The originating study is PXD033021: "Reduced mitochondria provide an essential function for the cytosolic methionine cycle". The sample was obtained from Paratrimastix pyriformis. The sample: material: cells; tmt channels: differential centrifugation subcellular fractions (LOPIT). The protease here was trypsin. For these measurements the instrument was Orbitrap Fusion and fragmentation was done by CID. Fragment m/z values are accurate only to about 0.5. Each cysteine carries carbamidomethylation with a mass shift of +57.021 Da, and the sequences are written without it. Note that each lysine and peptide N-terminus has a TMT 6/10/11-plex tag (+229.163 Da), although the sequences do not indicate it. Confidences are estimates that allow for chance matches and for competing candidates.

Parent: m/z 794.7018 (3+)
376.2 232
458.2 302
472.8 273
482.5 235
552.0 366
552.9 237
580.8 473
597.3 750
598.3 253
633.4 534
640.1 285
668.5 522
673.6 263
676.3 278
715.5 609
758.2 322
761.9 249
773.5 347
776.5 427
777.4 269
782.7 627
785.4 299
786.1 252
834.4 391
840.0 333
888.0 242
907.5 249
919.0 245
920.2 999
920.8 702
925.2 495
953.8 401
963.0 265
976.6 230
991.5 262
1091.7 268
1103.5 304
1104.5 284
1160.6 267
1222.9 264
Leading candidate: DSLGAMSAEMGPFGSPCPWR
Estimated confidence: high
Next best: n/a
Modified residues: only the fixed ones | Molecular formula: C100[13C]4H157N26[15N]O31S3 | Explained intensity: 25% | Bonds covered: 6 of 19 | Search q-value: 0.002 | Source protein: Uncharacterized protein (PAPYR_1509, A0ABQ8UYK7) | Species: Paratrimastix pyriformis | Order not fixed by the main ion series: D1-A5, M6-E9, P12-S15, P16-C17, P18-R20
Assigned peaks: 458.2 [y3], 580.8 [y10^2], 673.6 [b5], 715.5 [y5], 785.4 [y6-NH3], 834.4 [b15^2], 963.0 [b17^2], 1091.7 [b9], 1103.5 [y9], 1160.6 [y10], 1222.9 [b10]